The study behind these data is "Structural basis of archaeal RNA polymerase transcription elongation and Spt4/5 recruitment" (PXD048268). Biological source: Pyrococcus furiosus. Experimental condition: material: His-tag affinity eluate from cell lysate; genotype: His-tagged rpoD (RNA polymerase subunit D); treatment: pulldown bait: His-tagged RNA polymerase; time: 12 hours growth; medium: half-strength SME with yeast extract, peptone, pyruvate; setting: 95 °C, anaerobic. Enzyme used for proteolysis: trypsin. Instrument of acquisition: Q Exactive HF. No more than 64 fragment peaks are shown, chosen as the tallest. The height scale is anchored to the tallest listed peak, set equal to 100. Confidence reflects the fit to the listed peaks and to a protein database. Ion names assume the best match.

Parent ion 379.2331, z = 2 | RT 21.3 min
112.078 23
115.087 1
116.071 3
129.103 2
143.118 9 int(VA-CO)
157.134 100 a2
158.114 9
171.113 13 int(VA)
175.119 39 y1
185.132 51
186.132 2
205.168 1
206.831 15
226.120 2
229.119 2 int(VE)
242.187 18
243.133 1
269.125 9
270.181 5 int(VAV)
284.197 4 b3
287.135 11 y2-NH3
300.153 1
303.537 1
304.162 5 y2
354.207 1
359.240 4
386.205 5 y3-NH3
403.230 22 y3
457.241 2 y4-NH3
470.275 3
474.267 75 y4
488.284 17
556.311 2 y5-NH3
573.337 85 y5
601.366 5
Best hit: ALVAVER (very strong)
Molecular formula: C33H60N10O10
Matched intensity: 69%
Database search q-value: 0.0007
Protein: DNA-directed RNA polymerase subunit beta (PF1564, Q8U0M3)
Position in protein: 200-206
Measured neutral mass: 756.452 Da